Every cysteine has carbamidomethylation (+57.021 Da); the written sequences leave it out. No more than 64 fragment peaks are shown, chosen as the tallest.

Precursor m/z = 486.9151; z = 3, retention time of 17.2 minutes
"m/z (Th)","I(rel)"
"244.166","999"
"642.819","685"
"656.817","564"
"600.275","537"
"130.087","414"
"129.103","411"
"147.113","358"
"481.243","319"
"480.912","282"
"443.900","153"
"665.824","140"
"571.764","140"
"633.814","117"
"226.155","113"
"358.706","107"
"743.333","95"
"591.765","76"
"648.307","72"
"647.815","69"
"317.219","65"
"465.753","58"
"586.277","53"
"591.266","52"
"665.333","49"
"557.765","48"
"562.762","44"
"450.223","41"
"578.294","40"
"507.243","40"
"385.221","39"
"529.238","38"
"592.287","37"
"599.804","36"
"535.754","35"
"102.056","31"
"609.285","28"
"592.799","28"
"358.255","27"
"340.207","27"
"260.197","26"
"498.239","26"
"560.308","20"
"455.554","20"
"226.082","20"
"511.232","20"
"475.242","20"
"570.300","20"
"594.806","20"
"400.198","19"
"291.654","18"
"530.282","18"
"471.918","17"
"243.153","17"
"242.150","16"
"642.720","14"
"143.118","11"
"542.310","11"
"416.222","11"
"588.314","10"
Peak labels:
y_1 147.113
y_2 260.197
y_3 317.219
y_5 560.308
y_6++ 358.706
y_7++ 416.222
y_8++ 465.753
y_9++ 530.282
y_11+++ 443.900
b_3 400.198
b_4 529.238
b_6 743.333
b_7++ 450.223
b_8++ 507.243
b_9++ 571.764
b_10++ 600.275
b_11++ 656.817
y_1-H2O 129.103
y_1-NH3 130.087
b_2-H2O 226.082
b_4-H2O 511.232
b_8-H2O++ 498.239
b_9-H2O++ 562.762
b_10-H2O++ 591.266
b_10-NH3++ 591.765
b_11-H2O++ 647.815
b_11-NH3++ 648.307
a_1 102.056
p-H2O+++ 480.912
p-NH3+++ 481.243
int(REV) 385.221
Leading candidate: ENREVDRNEGLK (confidence 99%)
Modifications: none
Elemental formula: C58H99N21O23
Calculated monoisotopic mass: 1457.7223 Da
Precursor error: +0.8 ppm
Source protein: Ras-related protein Rab-18 (Rab18, P35293)
Species: Mus musculus

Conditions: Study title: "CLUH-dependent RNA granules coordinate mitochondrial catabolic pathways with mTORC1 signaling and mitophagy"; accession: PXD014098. Taxonomy: Mus musculus. Recorded for this sample: material: primary hepatocytes; genotype: liver-specific Cluh knockout. Protein digestion was performed with trypsin. The fragmentation method was HCD, and the measurements were made on Q Exactive.